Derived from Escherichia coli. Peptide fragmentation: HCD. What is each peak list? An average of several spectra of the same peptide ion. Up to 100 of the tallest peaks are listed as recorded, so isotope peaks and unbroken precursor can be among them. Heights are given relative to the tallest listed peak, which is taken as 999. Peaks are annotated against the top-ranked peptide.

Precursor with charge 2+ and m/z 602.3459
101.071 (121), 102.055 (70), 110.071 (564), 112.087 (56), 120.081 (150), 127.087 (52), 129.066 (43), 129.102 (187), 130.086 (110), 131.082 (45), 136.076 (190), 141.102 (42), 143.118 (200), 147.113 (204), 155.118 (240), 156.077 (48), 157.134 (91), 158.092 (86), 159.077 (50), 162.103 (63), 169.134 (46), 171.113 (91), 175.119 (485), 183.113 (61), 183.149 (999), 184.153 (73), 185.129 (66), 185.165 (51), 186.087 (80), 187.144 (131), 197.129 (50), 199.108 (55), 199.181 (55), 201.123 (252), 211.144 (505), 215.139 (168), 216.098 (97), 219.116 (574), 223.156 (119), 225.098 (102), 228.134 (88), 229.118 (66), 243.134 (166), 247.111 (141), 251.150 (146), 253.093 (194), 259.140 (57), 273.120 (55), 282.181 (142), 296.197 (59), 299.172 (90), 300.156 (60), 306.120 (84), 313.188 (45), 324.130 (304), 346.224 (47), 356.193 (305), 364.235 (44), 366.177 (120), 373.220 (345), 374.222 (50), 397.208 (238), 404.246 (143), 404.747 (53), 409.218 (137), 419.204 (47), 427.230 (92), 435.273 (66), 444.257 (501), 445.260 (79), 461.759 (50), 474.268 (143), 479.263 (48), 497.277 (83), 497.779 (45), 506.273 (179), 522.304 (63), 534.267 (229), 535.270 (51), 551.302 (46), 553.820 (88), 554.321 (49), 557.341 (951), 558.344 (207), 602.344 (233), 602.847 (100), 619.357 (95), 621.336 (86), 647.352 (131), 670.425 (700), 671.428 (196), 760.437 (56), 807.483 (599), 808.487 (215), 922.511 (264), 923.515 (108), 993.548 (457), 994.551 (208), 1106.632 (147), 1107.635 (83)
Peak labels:
175.119: y1
373.220: y3
444.257: y4
557.341: y5
670.425: y6
807.483: y7
404.246: y7(2+)
922.511: y8
461.759: y8(2+)
993.548: y9
497.277: y9(2+)
1106.632: y10
553.820: y10(2+)
211.144: b2
282.181: b3
397.208: b4
534.267: b5
647.352: b6
760.437: b7
158.092: y1-17
259.140: y2-17
356.193: y3-17
427.230: y4-17
183.149: a2
506.273: a5
619.357: a6
602.344: precursor(2+)
157.134: int LA-28
171.113: int PT-28
185.129: int LA
199.108: int PT
223.156: int HL-28
225.098: int DH-28
251.150: int HL
253.093: int DH
300.156: int LAD
324.130: int ADH
364.235: int HLL
366.177: int DHL
435.273: int HLLA
479.263: int DHLL
110.071: immonium H
112.087: immonium R-17
184.153: a2 M+1
374.222: y3 M+1
404.747: y7(2+) M+1
445.260: y4 M+1
497.779: y9(2+) M+1
535.270: b5 M+1
554.321: y10(2+) M+1
558.344: y5 M+1
602.847: precursor(2+) M+1
671.428: y6 M+1
808.487: y7 M+1
923.515: y8 M+1
994.551: y9 M+1
1107.635: y10 M+1
Candidate sequences:
1. PLADHLLAPTR: 0.99
Elemental formula: C54H90N16O15 | Calculated monoisotopic mass: 1202.6772 Da | Order taken from the database: P9-T10